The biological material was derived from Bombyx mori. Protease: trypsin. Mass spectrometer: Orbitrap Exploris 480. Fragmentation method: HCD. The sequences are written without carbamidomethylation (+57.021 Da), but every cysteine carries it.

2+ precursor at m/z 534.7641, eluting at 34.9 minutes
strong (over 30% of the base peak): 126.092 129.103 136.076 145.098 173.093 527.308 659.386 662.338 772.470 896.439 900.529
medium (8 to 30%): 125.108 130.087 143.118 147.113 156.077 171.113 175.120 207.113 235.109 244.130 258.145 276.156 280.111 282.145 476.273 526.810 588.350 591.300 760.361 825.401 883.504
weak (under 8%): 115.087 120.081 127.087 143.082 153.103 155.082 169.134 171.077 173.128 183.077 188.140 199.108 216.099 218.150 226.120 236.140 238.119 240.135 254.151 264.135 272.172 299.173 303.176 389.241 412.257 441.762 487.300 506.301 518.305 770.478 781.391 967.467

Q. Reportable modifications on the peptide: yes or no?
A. Yes, the peptide has deamidation on N6.

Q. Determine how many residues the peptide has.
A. Its length is 10 residues.

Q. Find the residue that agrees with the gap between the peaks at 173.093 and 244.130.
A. The distance between the peaks is 71.037, which fits the residue mass of alanine (A), 71.037.

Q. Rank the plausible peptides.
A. TAAYAN(deam)SIEK (0.99)

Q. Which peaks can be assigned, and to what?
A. 147.113 y1, 276.156 y2, 389.241 y3, 476.273 y4, 591.300 y5, 662.338 y6, 825.401 y7, 896.439 y8, 967.467 y9, 173.093 b2, 244.130 b3, 129.103 y1-18, 130.087 y1-17, 258.145 y2-18, 155.082 b2-18, 226.120 b3-18, 145.098 a2, 115.087 AA-28 internal, 143.082 AA internal, 207.113 AY-28 internal, 235.109 AY internal, 136.076 imm(Y)

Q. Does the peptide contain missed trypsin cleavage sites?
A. Missed cleavages: none.

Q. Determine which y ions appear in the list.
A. y1, y2, y3, y4, y5, y6, y7, y8 and y9.

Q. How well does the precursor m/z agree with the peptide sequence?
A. The deviation from the calculated m/z of 534.7640 is +0.1 ppm.